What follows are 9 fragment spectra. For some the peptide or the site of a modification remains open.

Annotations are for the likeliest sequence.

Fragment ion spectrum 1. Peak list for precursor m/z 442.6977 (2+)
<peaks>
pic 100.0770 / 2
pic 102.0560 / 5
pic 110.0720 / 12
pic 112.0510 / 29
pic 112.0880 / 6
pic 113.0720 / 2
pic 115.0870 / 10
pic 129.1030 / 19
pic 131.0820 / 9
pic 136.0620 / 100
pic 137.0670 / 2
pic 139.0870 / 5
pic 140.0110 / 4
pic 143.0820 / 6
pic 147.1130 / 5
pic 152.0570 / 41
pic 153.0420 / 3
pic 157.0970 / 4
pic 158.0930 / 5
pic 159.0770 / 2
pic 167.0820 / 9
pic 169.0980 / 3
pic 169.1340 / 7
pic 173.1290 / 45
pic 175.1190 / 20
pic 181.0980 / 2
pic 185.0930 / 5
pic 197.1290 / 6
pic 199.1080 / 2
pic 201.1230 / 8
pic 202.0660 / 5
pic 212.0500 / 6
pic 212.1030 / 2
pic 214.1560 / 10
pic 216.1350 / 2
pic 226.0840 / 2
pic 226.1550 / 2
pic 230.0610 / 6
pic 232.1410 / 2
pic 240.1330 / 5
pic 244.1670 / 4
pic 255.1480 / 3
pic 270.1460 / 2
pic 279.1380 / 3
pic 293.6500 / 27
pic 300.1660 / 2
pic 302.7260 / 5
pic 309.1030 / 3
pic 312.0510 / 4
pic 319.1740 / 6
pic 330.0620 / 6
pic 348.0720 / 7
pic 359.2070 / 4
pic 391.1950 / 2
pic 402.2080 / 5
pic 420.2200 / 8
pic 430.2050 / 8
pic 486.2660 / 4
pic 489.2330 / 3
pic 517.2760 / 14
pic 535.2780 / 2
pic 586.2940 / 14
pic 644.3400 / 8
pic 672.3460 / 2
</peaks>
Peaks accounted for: 175.12 y1, 232.14 y2, 319.17 y3, 420.22 y4, 517.28 y5, 201.12 b2, 158.09 y1-17, 402.21 y4-18, 586.29 y6-98, 293.65 y6-98^2, 270.15 b3-98, 173.13 a2, 112.09 imm R-17
Sequences that fit: {"SLS[Phospho]PTSGR": "firm"}
PTMs: phosphorylation on S3

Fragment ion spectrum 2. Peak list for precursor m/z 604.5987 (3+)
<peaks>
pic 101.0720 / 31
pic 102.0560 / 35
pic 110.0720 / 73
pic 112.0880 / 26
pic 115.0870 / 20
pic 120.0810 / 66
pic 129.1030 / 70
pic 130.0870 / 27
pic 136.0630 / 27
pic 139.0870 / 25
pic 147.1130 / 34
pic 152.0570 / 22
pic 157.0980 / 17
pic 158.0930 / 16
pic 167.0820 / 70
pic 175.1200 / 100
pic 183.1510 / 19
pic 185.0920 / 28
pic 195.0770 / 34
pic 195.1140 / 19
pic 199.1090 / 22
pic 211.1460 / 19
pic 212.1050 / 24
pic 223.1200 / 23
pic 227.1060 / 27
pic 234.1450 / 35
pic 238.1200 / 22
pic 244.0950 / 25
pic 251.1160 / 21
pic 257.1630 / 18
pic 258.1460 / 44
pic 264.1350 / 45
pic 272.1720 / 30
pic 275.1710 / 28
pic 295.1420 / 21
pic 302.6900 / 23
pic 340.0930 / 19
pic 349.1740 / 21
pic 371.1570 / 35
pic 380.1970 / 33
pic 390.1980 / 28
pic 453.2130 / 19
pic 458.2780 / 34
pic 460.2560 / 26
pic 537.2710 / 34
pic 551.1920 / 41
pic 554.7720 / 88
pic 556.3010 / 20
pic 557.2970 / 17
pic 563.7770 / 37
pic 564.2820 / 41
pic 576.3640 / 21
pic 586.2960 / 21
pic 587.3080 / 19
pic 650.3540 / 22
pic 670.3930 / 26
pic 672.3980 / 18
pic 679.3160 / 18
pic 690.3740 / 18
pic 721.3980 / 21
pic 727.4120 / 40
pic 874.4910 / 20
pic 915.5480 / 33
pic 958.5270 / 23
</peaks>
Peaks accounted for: 147.11 y1, 275.17 y2, 390.20 y3, 537.27 y4, 650.35 y5, 721.40 y6, 340.09 b3, 551.19 b5, 129.10 y1-18, 130.09 y1-17, 257.16 y2-18, 258.15 y2-17, 453.21 b5-98, 679.32 b7-98, 460.26 int. QALF, 101.07 imm Q, 102.06 imm E, 120.08 imm F
Sequences that fit: {"TGT[Phospho]PNPEADQALFDQK": "fair", "T[Phospho]GTPNPEADQALFDQK": "speculative"}

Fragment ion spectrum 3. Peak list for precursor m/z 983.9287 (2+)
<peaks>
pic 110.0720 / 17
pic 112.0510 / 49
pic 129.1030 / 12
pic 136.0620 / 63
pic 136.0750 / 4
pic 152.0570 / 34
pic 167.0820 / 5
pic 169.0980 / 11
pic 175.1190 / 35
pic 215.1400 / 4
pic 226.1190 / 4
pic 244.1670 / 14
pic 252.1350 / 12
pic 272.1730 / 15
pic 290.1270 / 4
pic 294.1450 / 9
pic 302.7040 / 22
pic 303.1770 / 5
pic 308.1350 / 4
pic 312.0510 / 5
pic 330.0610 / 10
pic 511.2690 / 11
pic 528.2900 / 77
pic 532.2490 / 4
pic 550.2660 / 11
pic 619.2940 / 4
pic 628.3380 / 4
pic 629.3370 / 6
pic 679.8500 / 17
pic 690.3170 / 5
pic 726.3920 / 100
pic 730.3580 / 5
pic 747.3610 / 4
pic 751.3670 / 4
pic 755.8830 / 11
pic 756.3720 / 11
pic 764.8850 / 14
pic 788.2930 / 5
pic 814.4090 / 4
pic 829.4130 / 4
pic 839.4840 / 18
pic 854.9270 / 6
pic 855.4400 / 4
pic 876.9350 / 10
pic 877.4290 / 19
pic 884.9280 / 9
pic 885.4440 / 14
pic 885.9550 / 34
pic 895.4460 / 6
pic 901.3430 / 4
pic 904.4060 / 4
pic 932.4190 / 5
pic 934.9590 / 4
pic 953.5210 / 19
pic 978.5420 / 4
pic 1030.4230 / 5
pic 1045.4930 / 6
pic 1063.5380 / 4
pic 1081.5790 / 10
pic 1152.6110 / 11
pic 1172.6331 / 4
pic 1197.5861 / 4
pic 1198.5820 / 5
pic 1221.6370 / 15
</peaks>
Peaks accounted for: 175.12 y1, 303.18 y2, 528.29 y5, 629.34 y6, 726.39 y7, 839.48 y8, 953.52 y9, 1081.58 y10, 1152.61 y11, 511.27 y5-17, 1221.64 y12-98, 679.85 y13-98^2, 550.27 b5-98, 788.29 b7-98, 215.14 a2, 226.12 int. PGA, 110.07 imm H
Sequences that fit: {"IES[Phospho]THS[Phospho]AQNLPTPGAQR": "tentative", "IEST[Phospho]HS[Phospho]AQNLPTPGAQR": "tentative"}

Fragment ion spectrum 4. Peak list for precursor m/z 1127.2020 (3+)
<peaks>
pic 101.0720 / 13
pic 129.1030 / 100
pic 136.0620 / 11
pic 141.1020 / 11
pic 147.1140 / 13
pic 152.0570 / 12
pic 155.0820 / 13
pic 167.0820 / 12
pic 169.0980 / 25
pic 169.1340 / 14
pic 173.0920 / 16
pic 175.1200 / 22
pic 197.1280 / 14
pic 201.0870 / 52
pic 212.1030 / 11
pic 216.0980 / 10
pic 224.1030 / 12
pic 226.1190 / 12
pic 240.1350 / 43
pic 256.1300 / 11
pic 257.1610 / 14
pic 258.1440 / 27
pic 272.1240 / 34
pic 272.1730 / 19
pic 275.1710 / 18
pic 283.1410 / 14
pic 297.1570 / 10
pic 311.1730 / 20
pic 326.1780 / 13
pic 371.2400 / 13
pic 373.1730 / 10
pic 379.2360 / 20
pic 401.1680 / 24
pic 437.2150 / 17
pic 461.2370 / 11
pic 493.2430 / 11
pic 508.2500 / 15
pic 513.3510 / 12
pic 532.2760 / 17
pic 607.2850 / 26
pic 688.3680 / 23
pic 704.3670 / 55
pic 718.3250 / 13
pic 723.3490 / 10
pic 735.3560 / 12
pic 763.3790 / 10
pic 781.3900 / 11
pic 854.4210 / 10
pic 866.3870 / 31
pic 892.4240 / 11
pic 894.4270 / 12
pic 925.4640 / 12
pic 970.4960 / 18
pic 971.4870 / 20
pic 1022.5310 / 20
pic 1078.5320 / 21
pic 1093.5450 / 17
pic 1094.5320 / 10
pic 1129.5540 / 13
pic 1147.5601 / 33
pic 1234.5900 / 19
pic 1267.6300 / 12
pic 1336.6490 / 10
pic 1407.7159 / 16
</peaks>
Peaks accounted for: 147.11 y1, 275.17 y2, 461.24 y4, 532.28 y5, 688.37 y7, 970.50 y10, 201.09 b2, 272.12 b3, 401.17 b4, 854.42 b8, 925.46 b9, 1022.53 b10, 1093.55 b11, 129.10 y1-18, 257.16 y2-18, 258.14 y2-17, 373.17 y3-17, 256.13 b5-18^2, 173.09 a2, 1094.53 parent-98^3, 226.12 int. PGA, 240.14 int. APA, 283.14 int. PAN, 297.16 int. PGAA, 311.17 int. APAA, 101.07 imm Q
Sequences that fit: {"AEAEKPVEAPAPAAEEEVKS[Phospho]PGAAPANGVAADQK": "good"}
PTMs: phosphorylation on S20

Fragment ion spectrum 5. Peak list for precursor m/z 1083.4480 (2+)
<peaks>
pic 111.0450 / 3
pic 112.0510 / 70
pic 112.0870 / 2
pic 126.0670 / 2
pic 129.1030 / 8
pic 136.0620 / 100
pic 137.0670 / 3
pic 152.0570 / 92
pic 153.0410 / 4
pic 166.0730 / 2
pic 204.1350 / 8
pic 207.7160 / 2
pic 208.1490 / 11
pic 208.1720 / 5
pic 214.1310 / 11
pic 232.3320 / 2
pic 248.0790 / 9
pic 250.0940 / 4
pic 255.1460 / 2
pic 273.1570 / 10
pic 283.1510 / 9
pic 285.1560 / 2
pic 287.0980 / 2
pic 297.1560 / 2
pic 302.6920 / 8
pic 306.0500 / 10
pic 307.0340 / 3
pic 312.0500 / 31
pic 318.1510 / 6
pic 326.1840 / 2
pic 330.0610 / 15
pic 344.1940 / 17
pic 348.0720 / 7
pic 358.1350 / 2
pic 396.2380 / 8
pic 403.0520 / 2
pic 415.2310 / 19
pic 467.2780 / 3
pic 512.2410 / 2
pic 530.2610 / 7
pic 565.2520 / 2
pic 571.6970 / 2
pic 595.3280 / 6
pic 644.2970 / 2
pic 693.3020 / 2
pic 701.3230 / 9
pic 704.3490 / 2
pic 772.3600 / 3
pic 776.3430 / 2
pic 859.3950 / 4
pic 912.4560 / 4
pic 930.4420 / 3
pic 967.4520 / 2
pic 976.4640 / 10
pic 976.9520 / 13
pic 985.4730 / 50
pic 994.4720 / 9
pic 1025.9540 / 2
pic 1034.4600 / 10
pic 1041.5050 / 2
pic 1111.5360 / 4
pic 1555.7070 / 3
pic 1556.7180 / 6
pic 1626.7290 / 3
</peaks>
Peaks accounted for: 204.14 y2, 214.13 b2, 565.25 b5, 693.30 b6, 129.10 y1-18, 273.16 y3-98, 344.19 y4-98, 415.23 y5-98, 530.26 y6-98, 644.30 y7-98, 701.32 y8-98, 772.36 y9-98, 859.40 y10-98, 930.44 y11-98, 283.15 b3-98, 396.24 b4-98, 467.28 b5-98, 595.33 b6-98, 776.34 b7-18, 912.46 b9-98, 1111.54 b11-98, 1555.71 b16-98, 1626.73 b17-98, 1034.46 parent-98^2, 287.10 int. GND, 358.14 int. AGND, 112.09 imm R-17
Sequences that fit: {"RGS[Phospho]LAQTSEQASAGNDAAS[Phospho]GK": "firm"}
PTMs: phosphorylation on S3 and phosphorylation on S19

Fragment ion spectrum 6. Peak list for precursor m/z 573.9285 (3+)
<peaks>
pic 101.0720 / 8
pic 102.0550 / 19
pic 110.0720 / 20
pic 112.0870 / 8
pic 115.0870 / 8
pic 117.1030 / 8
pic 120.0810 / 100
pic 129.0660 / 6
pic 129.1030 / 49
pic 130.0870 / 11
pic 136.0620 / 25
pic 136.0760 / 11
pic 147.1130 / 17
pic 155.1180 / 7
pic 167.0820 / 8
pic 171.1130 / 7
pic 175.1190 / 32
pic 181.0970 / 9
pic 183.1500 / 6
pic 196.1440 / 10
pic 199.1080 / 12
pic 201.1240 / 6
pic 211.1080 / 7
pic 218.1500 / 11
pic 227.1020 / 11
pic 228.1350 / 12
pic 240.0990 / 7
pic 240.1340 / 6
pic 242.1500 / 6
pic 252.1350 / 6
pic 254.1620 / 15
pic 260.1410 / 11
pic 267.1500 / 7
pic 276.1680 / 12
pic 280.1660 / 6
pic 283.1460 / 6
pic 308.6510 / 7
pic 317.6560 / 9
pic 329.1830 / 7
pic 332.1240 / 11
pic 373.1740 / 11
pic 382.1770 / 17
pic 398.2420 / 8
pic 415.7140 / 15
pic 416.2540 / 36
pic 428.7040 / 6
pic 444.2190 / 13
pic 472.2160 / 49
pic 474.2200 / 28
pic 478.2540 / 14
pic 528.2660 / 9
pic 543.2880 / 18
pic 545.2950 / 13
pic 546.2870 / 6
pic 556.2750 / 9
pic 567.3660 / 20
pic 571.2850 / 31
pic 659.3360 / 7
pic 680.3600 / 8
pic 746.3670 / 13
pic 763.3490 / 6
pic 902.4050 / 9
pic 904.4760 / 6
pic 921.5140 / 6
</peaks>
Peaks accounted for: 147.11 y1, 218.15 y2, 416.25 y4, 659.34 y7, 746.37 y8, 254.16 b2, 478.25 b4, 283.15 b5^2, 129.10 y1-18, 130.09 y1-17, 201.12 y2-17, 398.24 y4-18, 317.66 b6-98^2, 763.35 b7-98, 382.18 b7-98^2, 329.18 int. LSGA, 102.06 imm E, 110.07 imm H, 112.09 imm R-17
Sequences that fit: {"RPSHSS[Phospho]ELSGADPTAK": "fair", "RPSHS[Phospho]SELSGADPTAK": "speculative"}

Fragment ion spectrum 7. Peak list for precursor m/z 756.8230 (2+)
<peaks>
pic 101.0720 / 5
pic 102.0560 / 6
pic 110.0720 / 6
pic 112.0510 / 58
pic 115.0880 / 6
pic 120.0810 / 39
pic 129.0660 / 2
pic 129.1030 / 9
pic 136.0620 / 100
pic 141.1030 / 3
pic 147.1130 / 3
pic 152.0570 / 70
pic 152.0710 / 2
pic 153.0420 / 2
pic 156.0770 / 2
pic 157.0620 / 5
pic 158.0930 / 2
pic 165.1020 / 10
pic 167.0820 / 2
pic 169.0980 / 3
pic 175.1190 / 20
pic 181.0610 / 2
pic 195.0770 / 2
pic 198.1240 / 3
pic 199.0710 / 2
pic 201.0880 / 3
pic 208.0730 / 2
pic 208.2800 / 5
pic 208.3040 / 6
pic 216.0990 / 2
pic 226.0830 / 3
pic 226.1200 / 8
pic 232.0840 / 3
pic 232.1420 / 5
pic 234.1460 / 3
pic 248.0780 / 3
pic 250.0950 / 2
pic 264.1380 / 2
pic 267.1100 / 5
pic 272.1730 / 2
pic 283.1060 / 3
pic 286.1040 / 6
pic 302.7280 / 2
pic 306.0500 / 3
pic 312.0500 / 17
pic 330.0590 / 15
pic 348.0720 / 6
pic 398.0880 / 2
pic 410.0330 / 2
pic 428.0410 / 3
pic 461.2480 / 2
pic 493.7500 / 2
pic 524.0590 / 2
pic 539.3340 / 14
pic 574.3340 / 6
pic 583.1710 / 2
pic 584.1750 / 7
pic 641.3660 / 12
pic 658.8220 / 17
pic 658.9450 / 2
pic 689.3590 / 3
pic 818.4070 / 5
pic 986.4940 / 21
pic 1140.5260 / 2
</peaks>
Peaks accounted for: 175.12 y1, 461.25 y4, 574.33 y5, 689.36 y6, 818.41 y7, 986.49 y9, 493.75 y9^2, 158.09 y1-17, 101.07 imm Q, 102.06 imm E
Sequences that fit: {"GSSS[Phospho]QPAEDINTAR": "fair", "GSS[Phospho]SQPAEDINTAR": "speculative"}

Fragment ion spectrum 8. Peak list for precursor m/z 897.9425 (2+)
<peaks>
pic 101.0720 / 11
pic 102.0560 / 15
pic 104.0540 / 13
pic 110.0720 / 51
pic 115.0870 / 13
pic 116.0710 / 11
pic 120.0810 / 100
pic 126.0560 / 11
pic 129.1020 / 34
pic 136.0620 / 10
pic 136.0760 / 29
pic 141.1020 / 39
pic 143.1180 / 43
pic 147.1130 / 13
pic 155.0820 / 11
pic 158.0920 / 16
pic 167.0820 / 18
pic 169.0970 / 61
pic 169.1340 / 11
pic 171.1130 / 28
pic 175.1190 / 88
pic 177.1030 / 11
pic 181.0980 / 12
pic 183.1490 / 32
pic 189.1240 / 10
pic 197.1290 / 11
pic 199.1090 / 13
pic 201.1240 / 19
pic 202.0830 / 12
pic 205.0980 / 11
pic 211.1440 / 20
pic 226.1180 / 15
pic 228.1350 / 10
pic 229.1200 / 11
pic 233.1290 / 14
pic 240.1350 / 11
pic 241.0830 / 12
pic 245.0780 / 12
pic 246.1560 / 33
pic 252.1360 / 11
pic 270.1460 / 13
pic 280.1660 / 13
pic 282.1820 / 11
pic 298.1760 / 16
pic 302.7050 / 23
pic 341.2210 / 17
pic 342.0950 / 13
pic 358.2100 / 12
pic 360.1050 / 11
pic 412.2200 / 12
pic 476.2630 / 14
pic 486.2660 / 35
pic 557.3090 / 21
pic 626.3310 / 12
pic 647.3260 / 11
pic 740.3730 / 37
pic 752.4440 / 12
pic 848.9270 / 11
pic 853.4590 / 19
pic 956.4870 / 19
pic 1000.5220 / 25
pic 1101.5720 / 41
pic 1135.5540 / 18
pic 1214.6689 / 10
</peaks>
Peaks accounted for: 175.12 y1, 486.27 y4, 557.31 y5, 169.10 b2, 282.18 b3, 158.09 y1-17, 626.33 y6-98, 740.37 y7-98, 853.46 y8-98, 1000.52 y9-98, 1101.57 y10-98, 1214.67 y11-98, 141.10 a2, 280.17 int. PLS-18, 298.18 int. PLS, 412.22 int. PLSN, 120.08 imm F
Sequences that fit: {"APLSNLTFINS[Phospho]APVDR": "firm"}
PTMs: phosphorylation on S11

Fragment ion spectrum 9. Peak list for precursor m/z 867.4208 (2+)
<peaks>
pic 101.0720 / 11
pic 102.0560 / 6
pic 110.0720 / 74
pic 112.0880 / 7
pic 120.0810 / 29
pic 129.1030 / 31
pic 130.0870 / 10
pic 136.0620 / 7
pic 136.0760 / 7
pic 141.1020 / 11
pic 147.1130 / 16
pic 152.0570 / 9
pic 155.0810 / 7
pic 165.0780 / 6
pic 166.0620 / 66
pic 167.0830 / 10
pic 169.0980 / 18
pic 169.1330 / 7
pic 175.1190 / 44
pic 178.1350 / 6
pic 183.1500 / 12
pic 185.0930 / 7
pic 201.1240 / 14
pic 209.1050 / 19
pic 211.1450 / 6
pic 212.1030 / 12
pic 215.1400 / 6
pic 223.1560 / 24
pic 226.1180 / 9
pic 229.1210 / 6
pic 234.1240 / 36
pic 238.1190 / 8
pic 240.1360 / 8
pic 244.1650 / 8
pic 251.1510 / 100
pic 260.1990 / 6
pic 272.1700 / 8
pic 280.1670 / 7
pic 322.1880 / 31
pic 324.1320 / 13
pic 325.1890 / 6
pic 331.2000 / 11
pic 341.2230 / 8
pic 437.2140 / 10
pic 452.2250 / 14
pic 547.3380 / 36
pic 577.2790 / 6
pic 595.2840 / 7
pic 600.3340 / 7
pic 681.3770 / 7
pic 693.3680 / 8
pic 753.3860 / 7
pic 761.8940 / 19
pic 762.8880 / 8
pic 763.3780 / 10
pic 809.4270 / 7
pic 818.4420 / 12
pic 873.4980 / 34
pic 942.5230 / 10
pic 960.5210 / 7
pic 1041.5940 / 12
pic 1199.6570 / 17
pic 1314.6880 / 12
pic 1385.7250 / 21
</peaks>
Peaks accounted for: 175.12 y1, 547.34 y4, 873.50 y7, 251.15 b2, 322.19 b3, 437.21 b4, 595.28 b6, 942.52 y8-98, 1041.59 y9-98, 1199.66 y11-98, 600.33 y11-98^2, 1314.69 y12-98, 1385.73 y13-98, 693.37 y13-98^2, 761.89 y14-98^2, 577.28 b6-18, 763.38 b8-98, 223.16 a2, 818.44 parent-98^2, 201.12 int. TV, 209.11 int. HA, 226.12 int. QP, 324.13 int. HAD, 101.07 imm Q, 110.07 imm H, 112.09 imm R-17, 120.08 imm F
Sequences that fit: {"IHADGTVS[Phospho]PTQPFKR": "good"}
PTMs: phosphorylation on S8

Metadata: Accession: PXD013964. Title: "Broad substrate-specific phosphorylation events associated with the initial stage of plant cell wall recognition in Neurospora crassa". The specimen is from Neurospora crassa. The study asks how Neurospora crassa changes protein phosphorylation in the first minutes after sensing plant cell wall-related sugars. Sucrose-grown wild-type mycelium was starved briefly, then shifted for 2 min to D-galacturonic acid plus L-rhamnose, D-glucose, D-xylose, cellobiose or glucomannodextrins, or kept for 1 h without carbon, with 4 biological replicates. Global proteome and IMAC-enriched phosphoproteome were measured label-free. For digestion, trypsin was used. Mass spectrometer: Q Exactive.